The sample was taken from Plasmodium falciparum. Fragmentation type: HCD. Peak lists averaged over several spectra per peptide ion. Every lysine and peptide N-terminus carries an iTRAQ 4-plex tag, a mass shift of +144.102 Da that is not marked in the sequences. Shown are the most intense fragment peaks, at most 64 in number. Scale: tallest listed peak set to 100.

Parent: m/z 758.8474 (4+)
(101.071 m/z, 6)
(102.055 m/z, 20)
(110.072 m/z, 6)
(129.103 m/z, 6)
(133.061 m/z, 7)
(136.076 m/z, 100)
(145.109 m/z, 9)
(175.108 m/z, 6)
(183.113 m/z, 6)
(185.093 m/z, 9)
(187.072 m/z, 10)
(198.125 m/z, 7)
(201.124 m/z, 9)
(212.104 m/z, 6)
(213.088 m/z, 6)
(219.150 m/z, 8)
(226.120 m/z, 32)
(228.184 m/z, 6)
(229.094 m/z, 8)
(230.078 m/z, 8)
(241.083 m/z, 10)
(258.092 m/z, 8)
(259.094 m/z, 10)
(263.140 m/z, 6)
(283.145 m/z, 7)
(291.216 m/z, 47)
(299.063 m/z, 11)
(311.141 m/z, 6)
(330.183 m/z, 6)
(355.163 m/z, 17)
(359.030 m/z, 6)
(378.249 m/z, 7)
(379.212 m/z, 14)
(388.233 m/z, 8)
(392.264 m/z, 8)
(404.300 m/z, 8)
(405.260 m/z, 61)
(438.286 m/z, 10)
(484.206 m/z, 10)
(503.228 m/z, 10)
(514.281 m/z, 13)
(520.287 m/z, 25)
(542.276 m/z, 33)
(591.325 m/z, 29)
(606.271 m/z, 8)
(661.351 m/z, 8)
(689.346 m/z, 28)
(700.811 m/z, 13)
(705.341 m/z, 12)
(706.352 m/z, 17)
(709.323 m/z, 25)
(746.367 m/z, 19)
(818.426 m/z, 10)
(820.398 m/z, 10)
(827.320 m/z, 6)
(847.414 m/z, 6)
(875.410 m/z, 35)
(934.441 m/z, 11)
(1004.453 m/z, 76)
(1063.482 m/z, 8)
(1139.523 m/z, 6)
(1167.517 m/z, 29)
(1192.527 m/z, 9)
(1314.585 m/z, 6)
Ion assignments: immonium Q (101.071) | immonium E (102.055) | immonium Y (136.076) | whole tag (145.109) | int. VT-H2O (183.113) | int. GE (187.072) | int. PQ-CO (198.125) | int. VT (201.124) | int. PQ (226.120) | int. NN (229.094) | int. ND (230.078) | int. EE-H2O (241.083) | int. EE (259.094) | int. YF-CO (283.145) | y1 (291.216) | int. YF (311.141) | int. PQE (355.163) | b2 (379.212) | y2-NH3 (388.233) | y2 (405.260) | int. PQEE (484.206) | a3 (514.281) | y3 (520.287) | b3 (542.276) | y4 (591.325) | a4 (661.351) | b4 (689.346) | y11-NH3++ (700.811) | y5 (706.352) | y11++ (709.323) | b5 (746.367) | y6 (820.398) | a6 (847.414) | b6 (875.410) | y7 (934.441) | b7 (1004.453) | y8 (1063.482) | a8 (1139.523) | b8 (1167.517) | y9 (1192.527) | b9 (1314.585)
Likeliest peptide: AYYFGEEYFVTTPQEENNDADNK
Estimated probability: 99%
Alternative assignments: -
Explained intensity: 82% | Bonds covered: 18 of 22